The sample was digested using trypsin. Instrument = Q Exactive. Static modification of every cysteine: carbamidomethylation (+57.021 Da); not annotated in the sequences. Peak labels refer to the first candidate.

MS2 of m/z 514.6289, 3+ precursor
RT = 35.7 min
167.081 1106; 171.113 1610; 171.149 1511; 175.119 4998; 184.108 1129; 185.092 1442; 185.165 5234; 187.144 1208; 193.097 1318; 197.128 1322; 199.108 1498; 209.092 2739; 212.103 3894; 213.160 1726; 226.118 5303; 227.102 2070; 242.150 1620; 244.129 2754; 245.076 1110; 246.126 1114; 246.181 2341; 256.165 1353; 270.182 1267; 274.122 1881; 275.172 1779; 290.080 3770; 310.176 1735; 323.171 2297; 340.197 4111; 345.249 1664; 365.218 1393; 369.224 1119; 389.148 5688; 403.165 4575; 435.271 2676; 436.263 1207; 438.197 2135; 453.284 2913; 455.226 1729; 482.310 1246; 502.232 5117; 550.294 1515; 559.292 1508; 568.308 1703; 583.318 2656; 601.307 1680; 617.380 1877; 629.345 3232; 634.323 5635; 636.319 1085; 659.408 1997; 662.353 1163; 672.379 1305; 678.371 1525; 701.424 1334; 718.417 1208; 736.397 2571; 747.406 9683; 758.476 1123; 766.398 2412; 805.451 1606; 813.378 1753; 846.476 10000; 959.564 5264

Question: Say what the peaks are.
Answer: 246.181 y2 | 345.249 y3 | 634.323 y5 | 747.406 y6 | 846.476 y7 | 959.564 y8 | 244.129 b2 | 455.226 b4 | 583.318 b5 | 226.118 b2-H2O | 227.102 b2-NH3 | 323.171 b3-H2O | 438.197 b4-NH3 | 340.197 internal PNK | 389.148 internal CEV | 403.165 internal LCE | 453.284 internal PNKL | 502.232 internal VLCE

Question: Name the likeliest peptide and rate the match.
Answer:
  KDPNKLVLCEVVK 99%

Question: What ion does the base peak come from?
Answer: The peak at m/z 846.476 comes from y7, that is, the last 7 residues (VLCEVVK), charge 1+.

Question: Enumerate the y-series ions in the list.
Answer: y2, y3, y5, y6, y7 and y8.